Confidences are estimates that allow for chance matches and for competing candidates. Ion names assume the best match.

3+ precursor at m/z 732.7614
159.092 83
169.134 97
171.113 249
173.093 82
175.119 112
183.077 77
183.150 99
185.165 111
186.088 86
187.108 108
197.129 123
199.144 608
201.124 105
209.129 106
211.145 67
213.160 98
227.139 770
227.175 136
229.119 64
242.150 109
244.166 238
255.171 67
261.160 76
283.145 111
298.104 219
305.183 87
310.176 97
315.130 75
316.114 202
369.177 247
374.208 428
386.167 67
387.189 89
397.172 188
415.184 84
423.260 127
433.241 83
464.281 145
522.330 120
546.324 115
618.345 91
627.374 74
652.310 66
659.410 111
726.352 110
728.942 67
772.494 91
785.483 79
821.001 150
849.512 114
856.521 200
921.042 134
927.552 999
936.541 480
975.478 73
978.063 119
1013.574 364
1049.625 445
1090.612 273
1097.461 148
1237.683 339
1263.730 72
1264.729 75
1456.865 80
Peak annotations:
mz,ion
171.11,b2
242.15,b3
305.18,y3
433.24,y4
546.32,y5
659.41,y6
728.94,y13²⁺
772.49,y7
785.48,y14²⁺
821.00,y15²⁺
856.52,y16²⁺
921.04,y17²⁺
978.06,y18²⁺
1013.57,y19²⁺
1456.87,y13
Interpretation: AVANEAALSDLKQLILLQASK (prob. 99%)
Share of listed intensity explained: 19% | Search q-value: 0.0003 | Protein's organism: Drosophila melanogaster | Neutral mass: 2195.262 Da | Residues the ladder does not order: A1-V2, S9-L14, A19-K21

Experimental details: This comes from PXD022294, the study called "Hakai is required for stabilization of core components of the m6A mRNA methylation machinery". Organism: Drosophila melanogaster. The proteins had been digested by trypsin. Recorded with HCD fragmentation (instrument: Q Exactive Plus).